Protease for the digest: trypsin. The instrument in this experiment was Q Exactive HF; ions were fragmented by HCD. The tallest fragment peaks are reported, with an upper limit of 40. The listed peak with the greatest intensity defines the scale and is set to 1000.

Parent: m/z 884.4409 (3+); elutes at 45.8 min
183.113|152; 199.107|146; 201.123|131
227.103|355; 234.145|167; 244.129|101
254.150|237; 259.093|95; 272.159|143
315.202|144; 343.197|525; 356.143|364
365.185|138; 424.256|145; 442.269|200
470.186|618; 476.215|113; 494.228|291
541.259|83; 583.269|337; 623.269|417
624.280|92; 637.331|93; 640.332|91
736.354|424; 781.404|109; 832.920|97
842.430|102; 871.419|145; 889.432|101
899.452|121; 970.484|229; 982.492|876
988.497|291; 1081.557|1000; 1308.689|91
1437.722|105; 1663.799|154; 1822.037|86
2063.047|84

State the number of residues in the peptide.
Peptide length = 25 residues.

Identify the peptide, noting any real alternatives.
1. VTAAVSETTGAPEENIVVFIEEMSK | 0.99

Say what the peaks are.
234.145  y2+
365.185  y3+
494.228  y4+
623.269  y5+
736.354  y6+
982.492  y8+
1081.557  y9+
1308.689  y11+
1437.722  y12+
201.123  b2+
272.159  b3+
343.197  b4+
442.269  b5+
988.497  b11+
476.215  y4-H2O+
183.113  b2-H2O+
254.150  b3-H2O+
424.256  b5-H2O+
640.332  b7-H2O+
842.430  b9-H2O+
899.452  b10-H2O+
970.484  b11-H2O+
315.202  a4+
199.107  internal PE-CO
227.103  internal PE
244.129  internal TAA
259.093  internal EE
356.143  internal PEE
470.186  internal PEEN
583.269  internal PEENI